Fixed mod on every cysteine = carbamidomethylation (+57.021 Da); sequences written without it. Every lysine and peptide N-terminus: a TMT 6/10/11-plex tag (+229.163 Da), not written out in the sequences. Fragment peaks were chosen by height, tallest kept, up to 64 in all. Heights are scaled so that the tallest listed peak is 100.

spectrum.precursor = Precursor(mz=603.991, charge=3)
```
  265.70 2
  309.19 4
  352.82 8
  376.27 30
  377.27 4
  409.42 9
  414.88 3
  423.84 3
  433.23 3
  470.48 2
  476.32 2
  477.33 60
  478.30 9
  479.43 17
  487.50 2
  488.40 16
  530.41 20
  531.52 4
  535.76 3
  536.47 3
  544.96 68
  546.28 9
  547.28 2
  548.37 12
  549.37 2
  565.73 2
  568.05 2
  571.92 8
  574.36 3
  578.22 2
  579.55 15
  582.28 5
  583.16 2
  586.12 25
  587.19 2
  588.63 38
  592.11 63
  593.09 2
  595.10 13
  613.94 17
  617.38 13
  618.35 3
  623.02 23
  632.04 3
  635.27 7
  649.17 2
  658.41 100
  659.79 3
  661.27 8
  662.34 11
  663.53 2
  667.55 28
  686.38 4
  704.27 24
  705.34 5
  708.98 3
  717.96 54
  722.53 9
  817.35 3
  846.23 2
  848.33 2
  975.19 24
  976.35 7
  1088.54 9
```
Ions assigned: b11-H2O++ (658.41); b8++ (544.96); y2+ (477.33); b12++ (717.96); b9++ (588.63); y1+ (376.27); b11++ (667.55); b10-H2O++ (623.02); b3+ (530.41); b7-H2O++ (479.43); b7++ (488.40); b9-H2O++ (579.55); y4-H2O+ or a4+ (617.38); y3+ (548.37); y2+ 13C (478.30); y6-H2O++ (409.42); y5+ (722.53); b8+ (1088.54); y4+ (635.27); y1+ 13C (377.27); b3+ 13C (531.52); b12-H2O++ (708.98); b6-H2O++ (414.88); b6++ (423.84); y3+ 13C (549.37)
Candidate: QATDNSEISSATK
Match confidence: confident, 99%
Formula: C69[13C]8H130N18[15N]2O29; Calculated monoisotopic mass: 1808.9522 Da; Matched intensity: 66%; Cleavages seen: 8 of 12; Protein's organism: Homo sapiens

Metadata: The sample under study is from Homo sapiens. Sample details: run type: fraction series; material: hiPSC-derived pancreatic endocrine cells and adult pancreatic islets (mixed in TMT pool); extract: basic pH reversed-phase peptide fraction. The proteins were cleaved with trypsin. Mass spectrometer Orbitrap Fusion, fragmentation CID. Fragment m/z values are accurate only to about 0.5.